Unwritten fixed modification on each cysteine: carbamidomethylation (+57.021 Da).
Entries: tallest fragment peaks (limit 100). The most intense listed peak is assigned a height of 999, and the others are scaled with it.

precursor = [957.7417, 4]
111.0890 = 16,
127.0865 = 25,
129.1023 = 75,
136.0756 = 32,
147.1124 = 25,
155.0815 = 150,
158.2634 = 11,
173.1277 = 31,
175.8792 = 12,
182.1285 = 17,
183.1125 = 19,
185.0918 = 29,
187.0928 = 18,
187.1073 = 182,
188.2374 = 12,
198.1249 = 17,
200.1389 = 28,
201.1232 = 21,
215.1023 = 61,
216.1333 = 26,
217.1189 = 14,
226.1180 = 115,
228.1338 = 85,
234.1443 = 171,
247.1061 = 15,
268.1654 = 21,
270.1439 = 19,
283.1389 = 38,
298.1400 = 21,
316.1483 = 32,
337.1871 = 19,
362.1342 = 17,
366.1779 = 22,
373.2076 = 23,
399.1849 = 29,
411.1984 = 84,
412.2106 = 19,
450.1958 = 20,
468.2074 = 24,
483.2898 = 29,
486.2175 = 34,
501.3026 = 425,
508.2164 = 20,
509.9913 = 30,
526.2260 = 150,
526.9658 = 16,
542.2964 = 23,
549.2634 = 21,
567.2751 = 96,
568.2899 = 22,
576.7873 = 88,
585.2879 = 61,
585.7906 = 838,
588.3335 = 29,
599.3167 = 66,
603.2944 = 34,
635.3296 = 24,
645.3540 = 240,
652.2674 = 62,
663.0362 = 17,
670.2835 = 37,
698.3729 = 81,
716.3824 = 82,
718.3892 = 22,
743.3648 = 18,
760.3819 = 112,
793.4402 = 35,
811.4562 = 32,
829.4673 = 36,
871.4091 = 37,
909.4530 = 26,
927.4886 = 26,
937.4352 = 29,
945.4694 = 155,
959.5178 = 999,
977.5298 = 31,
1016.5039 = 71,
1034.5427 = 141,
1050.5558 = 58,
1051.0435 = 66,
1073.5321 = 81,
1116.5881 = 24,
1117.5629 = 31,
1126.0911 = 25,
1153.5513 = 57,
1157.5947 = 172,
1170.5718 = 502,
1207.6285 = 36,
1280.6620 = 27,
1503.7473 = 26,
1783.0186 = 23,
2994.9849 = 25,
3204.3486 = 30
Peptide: DVTTSVLIVNNKAHM(+15.99)VTLDYTVQVPGAGQDGSPGLSK 90%
Modified residues: oxidation on M15 | Calculated mass: 3826.9411 Da | Precursor mass error: -0.9 ppm | Backbone bonds with an ion: 17 of 36 | Protein: Glycine N-methyltransferase (GNMT, Q14749) | Position in protein: 204-240 | Protein's organism: Homo sapiens | Measured neutral mass: 3826.938 Da
Annotated peaks:
ion	m/z
y1	147.1124
y2	234.1443
y5	501.3026
y6	588.3335
y7	645.3540
y8	760.3819
y10	945.4694
y11	1016.5039
y12	1073.5321
y13	1170.5718
y13^2+	585.7906
y14^2+	635.3296
b2	215.1023
b3	316.1483
b6	603.2944
b7	716.3824
b8	829.4673
b19^2+	1034.5427
y1-H2O	129.1023
y2-H2O	216.1333
y2-NH3	217.1189
y5-H2O	483.2898
y8-NH3	743.3648
y9-NH3	871.4091
y13-NH3	1153.5513
y13-H2O^2+	576.7873
b3-H2O	298.1400
b4-H2O	399.1849
b5-H2O	486.2175
b6-H2O	585.2879
b7-H2O	698.3729
b8-H2O	811.4562
b21-H2O^2+	1157.5947
b22-NH3^2+	1207.6285
a2	187.1073
internal PG-CO	127.0865
internal PG	155.0815
internal VT-CO	173.1277
internal VT-H2O	183.1125
internal SP	185.0918
internal KA	200.1389
internal VT	201.1232
internal PGA	226.1180
internal VQ	228.1338
internal PGL	268.1654
internal PGAG	283.1389
internal PGAGQ	411.1984
internal PGAGQD	526.2260
Y immonium	136.0756

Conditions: The sample was prepared from Homo sapiens. Digestion protease: trypsin. Precursor fragmentation: HCD.